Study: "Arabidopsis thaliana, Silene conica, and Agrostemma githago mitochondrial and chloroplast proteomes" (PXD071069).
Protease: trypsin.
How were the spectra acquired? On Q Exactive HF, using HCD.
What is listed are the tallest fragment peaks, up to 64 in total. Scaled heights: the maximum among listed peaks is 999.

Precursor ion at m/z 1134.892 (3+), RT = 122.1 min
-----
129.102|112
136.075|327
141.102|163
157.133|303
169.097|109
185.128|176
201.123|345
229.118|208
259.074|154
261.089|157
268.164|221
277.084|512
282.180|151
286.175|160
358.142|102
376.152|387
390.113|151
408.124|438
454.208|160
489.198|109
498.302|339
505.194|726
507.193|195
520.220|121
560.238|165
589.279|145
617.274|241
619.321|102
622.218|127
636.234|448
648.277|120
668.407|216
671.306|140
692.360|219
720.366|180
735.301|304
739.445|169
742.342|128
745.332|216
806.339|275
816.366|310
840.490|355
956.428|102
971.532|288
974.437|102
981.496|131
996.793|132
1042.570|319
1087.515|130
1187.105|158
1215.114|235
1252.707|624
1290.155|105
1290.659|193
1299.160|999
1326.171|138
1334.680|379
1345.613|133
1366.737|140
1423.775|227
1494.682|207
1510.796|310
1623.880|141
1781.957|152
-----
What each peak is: 498.30 y4, 668.41 y6, 739.45 y7, 840.49 y8, 971.53 y9, 1042.57 y10, 1252.71 y12, 1366.74 y13, 1423.78 y14, 1510.80 y15, 1623.88 y16, 1781.96 y18, 1215.11 y24²⁺, 1299.16 y26²⁺, 1334.68 y27²⁺, 229.12 b2, 376.15 b3, 505.19 b4, 636.23 b5, 735.30 b6, 806.34 b7, 974.44 b9, 129.10 y1-H2O, 1290.16 y26-H2O²⁺, 1290.66 y26-NH3²⁺, 1326.17 y27-NH3²⁺, 358.14 b3-H2O, 671.31 b6-CH4SO, 742.34 b7-CH4SO, 956.43 b9-H2O, 201.12 a2, 141.10 int AP-CO, 157.13 int LA-CO, 169.10 int AP, 185.13 int LA, 259.07 int M[Oxidation]E-H2O, 261.09 int EM, 268.16 int VAP, 277.08 int M[Oxidation]E, 282.18 int PLA, 390.11 int M[Oxidation]EM-H2O, 408.12 int M[Oxidation]EM, 454.21 int PAGPM, 507.19 int M[Oxidation]EMV, 520.22 int PMYQ, 617.27 int PAGPMY, 648.28 int PMYQAG, 136.08 imm(Y)
Peptide: DIM[Oxidation]EMVAPAGPMYQAGTLSGNPLAMTAGIHTLK (confidence 0.99)
PTMs: oxidation on M3; Explained intensity: 83%; Cleavages seen: 19 of 32; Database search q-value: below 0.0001; Order taken from the database: D1-I2, P8-A9, G10-A15, G16-T17, P22-L23, G28-I29, H30-K33